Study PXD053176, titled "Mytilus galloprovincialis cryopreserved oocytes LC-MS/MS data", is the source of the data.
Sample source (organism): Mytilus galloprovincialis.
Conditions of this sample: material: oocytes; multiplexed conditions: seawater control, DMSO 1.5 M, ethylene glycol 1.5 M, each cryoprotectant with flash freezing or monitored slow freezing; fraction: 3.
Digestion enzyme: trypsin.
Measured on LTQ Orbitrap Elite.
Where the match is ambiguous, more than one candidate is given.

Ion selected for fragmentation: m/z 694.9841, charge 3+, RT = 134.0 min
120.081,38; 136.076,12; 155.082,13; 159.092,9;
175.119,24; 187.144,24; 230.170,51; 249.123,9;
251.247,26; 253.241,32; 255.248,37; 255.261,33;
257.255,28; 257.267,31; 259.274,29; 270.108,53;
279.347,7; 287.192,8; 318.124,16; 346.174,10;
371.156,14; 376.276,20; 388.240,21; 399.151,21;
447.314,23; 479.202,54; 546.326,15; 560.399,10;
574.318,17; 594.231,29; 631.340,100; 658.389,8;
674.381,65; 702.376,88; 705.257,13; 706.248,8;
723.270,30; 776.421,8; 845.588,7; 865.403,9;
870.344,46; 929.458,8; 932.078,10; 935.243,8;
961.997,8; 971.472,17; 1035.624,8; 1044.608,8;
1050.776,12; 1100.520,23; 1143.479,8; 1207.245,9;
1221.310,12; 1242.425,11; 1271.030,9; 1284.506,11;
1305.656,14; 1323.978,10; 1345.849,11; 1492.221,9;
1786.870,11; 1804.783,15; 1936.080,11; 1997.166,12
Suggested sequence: (tmt)-GTWGAPGDELFEDGSC(cam)R
Confidence in the match: 0.99
Next best: none close
Elemental formula: C86[13C]4H132N23[15N]O31S
Calculated mass: 2081.9316 Da
Share of listed intensity explained: 57%
Source protein: Programmed cell death protein 4 (MGAL_10B022127, A0A8B6GZ77)
Residues: 108-124
Protein's organism: Mytilus galloprovincialis
Neutral mass: 2081.930 Da
What each peak is: 175.119 y1; 479.202 y4; 594.231 y5; 723.270 y6; 870.344 y7; 1284.506 y11; 287.192 b1; 388.240 b2; 574.318 b3; 631.340 b4; 702.376 b5; 971.472 b8; 1100.520 b9; 318.124 y2-NH3; 705.257 y6-H2O; 706.248 y6-NH3; 546.326 a3; 674.381 a5; 155.082 int PG; 270.108 int PGD; 399.151 int PGDE; 120.081 F immonium; 159.092 W immonium; 230.170 whole tag